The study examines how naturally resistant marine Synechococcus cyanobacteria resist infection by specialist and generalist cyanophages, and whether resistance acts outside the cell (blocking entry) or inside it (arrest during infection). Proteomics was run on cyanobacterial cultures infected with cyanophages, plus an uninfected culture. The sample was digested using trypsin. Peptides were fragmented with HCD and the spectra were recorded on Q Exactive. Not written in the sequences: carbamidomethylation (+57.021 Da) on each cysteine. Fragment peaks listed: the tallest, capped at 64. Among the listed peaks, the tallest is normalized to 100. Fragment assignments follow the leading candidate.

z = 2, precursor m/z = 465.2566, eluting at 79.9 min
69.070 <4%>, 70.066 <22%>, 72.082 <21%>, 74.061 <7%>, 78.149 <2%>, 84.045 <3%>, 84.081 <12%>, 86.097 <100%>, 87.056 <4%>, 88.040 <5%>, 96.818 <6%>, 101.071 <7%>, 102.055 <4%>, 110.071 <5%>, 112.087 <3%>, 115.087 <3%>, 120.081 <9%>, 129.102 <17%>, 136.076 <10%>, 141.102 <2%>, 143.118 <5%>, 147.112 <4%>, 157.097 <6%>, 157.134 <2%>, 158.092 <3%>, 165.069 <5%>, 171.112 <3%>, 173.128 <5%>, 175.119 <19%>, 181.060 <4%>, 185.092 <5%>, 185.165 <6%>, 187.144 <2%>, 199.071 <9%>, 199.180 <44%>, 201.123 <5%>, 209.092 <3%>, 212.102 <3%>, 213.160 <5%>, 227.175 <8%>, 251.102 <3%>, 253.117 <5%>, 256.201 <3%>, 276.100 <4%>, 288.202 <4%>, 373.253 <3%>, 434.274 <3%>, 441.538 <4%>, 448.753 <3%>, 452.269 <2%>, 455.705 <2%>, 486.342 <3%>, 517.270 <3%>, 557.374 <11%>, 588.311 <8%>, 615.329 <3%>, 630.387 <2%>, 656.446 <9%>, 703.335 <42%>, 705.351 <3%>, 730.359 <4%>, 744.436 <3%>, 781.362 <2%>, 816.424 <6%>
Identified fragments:
175.119	y1 +R
517.270	y4 +NLD
588.311	y5 +A
703.335	y6 +D
816.424	y7 +I
227.175	b2 +LI
158.092	y1-NH3
199.180	a2
86.097	Imm-L/I
87.056	Imm-N
88.040	Imm-D
112.087	Imm-R-NH3
Interpretation: LIDANLDR
Probability: 0.85
Close rivals: ILDANLDR - 0.10
The sequence fits with Ile and with Leu.
PTMs: none
Formula: C39H68N12O14
Monoisotopic mass: 928.4978 Da
Precursor mass error: +0.9 ppm
Cleavages seen: 5 of 7
Stretches of unproven order: N5-D7